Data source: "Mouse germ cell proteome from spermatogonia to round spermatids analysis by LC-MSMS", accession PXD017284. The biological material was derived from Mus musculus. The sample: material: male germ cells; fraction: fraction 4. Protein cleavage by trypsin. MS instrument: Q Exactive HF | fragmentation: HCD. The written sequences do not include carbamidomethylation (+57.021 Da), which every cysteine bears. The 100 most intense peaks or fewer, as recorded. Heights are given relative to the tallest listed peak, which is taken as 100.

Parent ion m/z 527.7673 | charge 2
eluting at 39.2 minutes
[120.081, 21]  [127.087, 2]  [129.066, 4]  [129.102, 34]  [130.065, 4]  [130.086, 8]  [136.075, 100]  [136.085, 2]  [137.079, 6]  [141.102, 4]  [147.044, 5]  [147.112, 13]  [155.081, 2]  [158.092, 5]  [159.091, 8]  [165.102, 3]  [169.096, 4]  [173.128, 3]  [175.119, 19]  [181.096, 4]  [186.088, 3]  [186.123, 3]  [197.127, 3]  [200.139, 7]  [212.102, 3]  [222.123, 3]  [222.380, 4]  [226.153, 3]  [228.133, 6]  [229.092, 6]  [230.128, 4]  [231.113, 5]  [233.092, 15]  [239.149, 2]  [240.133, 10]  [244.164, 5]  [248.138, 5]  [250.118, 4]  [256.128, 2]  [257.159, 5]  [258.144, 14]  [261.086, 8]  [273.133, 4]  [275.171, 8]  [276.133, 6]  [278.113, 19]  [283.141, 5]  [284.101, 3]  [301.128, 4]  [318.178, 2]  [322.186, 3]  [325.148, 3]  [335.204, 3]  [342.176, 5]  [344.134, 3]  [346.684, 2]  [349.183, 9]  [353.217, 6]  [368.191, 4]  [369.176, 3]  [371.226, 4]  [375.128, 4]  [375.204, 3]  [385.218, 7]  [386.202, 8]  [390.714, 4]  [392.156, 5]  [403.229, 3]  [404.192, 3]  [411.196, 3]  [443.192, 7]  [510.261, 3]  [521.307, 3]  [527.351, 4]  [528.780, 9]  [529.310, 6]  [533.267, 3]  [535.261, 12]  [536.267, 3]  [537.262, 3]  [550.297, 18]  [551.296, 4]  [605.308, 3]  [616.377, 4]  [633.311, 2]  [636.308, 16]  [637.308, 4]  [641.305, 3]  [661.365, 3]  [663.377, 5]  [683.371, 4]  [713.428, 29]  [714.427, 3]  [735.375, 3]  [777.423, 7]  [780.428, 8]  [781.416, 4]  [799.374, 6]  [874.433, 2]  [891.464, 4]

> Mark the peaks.
ion	m/z
y(1) +K	147.11
y(2) +Q	275.17
y(3) +Q	403.23
y(4) +F	550.30
y(5) +I	663.38
y(6) +N	777.42
y(7) +N	891.46
b(2) +YN	278.11
b(3) +N	392.16
y(1)-18	129.10
y(1)-17	130.09
y(2)-18	257.16
y(2)-17	258.14
y(3)-18	385.22
y(3)-17	386.20
y(4)-17	533.27
y(7)-17	874.43
b(2)-17	261.09
b(3)-17	375.13
a(2)	250.12
internal NNI	342.18
internal NIF	375.20
internal FQQ	404.19
imm. F	120.08
imm. Y	136.08
imm. Y+i	137.08
y(4)+i	551.30

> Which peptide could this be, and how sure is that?
1. YNNIFQQK, secure
Further peaks fit a co-eluting peptide: EKLPANQYTWSSR [z=3] - y(1) 175.12, y(3) 349.18, b(3) 371.23, y(4) 535.26, y(5) 636.31, b(7) 781.42, y(6) 799.37